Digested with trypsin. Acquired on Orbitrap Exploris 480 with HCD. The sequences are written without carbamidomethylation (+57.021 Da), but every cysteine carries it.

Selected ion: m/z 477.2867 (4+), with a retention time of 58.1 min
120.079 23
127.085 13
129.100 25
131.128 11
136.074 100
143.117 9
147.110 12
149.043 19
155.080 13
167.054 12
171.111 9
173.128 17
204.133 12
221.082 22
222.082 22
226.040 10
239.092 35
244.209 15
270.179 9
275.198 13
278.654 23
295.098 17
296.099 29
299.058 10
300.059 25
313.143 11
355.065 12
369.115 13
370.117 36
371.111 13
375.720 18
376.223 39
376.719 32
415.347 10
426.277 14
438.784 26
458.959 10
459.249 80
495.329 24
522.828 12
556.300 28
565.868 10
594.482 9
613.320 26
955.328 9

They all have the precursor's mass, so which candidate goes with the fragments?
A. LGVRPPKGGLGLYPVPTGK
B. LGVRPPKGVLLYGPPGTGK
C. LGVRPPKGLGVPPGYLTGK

LGVRPPKGVLLYGPPGTGK, choice B.

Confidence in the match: confident
Fragment ions: y1 147.11, y2 204.13, y5 459.25, y6 556.30, y6++ 278.65, y7 613.32, b2 171.11, b3 270.18, b4 426.28, b11++ 565.87, y1-H2O 129.10, a2 143.12, Y immonium 136.07